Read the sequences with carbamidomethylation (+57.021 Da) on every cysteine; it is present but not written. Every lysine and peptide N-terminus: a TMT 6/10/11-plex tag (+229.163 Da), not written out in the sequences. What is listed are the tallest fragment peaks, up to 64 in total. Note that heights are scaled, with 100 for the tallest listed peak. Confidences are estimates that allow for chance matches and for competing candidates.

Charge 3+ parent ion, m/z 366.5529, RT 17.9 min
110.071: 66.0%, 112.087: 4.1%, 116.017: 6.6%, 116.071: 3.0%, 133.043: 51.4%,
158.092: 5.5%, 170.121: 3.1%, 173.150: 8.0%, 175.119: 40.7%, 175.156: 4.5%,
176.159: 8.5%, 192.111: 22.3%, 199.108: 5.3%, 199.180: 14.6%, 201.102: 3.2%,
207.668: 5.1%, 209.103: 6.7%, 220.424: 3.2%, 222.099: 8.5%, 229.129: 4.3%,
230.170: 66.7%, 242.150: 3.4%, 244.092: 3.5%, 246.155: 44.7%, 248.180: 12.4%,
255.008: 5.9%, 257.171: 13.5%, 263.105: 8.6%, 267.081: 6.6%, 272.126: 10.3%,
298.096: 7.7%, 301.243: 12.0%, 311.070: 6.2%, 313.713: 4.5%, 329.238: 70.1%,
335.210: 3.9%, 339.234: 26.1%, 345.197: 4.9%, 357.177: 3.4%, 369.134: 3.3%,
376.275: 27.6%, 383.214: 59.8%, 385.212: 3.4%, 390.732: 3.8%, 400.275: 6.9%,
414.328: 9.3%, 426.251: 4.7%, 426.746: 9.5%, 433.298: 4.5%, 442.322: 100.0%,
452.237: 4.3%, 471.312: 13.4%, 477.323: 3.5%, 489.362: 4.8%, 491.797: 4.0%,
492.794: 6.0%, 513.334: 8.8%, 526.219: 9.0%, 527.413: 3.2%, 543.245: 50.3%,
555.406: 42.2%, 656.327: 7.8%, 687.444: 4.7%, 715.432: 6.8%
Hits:
* VILCHAR: 0.99
Molecular formula: C45[13C]4H85N14[15N]O11S; Explained intensity: 72%; Bond coverage: 6 of 6; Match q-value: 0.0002; Protein's organism: Oceanidesulfovibrio marinus; Observed mass: 1096.637 Da
Assignments: 110.07 [H immonium] | 112.09 [R-NH3 immonium] | 133.04 [C(cam) immonium] | 158.09 [y1-NH3] | 175.12 [y1] | 192.11 [y3++] | 209.10 [HA internal] | 229.13 [y2-NH3] | 230.17 [cleaved tag] | 246.16 [y2] | 272.13 [y4++] | 298.10 [CH internal] | 301.24 [a1] | 329.24 [b1] | 369.13 [CHA internal] | 383.21 [y3] | 385.21 [y6++] | 414.33 [a2] | 442.32 [b2] | 526.22 [y4-NH3] | 527.41 [a3] | 543.25 [y4] | 555.41 [b3] | 656.33 [y5] | 687.44 [a4] | 715.43 [b4]

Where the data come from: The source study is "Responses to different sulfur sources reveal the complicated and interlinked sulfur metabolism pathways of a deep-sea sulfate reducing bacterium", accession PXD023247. The sample derives from Oceanidesulfovibrio marinus. Experimental condition: run type: fraction series; strain: CS1; material: cells. The sample was digested using trypsin. Mass spectrometer: Q Exactive Plus. Fragmentation method: HCD.